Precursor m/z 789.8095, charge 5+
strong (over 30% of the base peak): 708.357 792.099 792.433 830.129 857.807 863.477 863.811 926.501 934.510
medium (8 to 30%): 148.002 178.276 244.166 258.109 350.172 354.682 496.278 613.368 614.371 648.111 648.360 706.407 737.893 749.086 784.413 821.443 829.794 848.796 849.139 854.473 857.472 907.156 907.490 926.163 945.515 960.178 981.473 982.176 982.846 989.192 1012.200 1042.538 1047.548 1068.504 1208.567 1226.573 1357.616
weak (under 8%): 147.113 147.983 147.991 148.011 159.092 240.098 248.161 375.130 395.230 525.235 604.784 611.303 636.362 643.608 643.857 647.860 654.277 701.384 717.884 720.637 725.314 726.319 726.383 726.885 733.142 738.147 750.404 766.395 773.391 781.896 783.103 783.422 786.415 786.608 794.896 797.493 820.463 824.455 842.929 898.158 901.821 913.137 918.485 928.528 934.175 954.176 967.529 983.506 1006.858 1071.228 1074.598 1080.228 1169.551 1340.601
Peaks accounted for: y1 (147.11) | y2 (248.16) | y3 (395.23) | y4 (496.28) | y5 (611.30) | y6 (708.36) | y6++ (354.68) | y7 (821.44) | y8 (981.47) | y9 (1068.50) | y10 (1169.55) | y11 (1226.57) | y12 (1357.62) | b20+++ (749.09) | b21+++ (792.10) | b22+++ (829.79) | b23+++ (863.48) | b24+++ (907.16) | b25+++ (926.16) | y11-H2O (1208.57) | y11-H2O++ (604.78) | int TFT (350.17) | b21+++ iso1 (792.43) | b22+++ iso1 (830.13) | b23+++ iso1 (863.81) | b24+++ iso1 (907.49) | b25+++ iso1 (926.50)
Hits:
1) FQLRC(cam)TPVPARLRPAAAPLEELTMGTSC(cam)LPDTFTK, probability 0.90
Modified residues: carbamidomethylation on C5 and carbamidomethylation on C28 | Theoretical neutral mass: 3944.0111 Da | Precursor error: +0.0 ppm | Matched intensity: 54% | Bond coverage: 15 of 34 | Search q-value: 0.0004 | Organism: Homo sapiens

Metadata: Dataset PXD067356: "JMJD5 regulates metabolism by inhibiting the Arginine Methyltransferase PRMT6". Species listed for the study: Homo sapiens and Mus musculus. Recorded for this sample: genotype: JMJD5 wild type. Protein digestion was performed with trypsin. The measurements used Orbitrap Fusion Lumos as the mass spectrometer and HCD for fragmentation.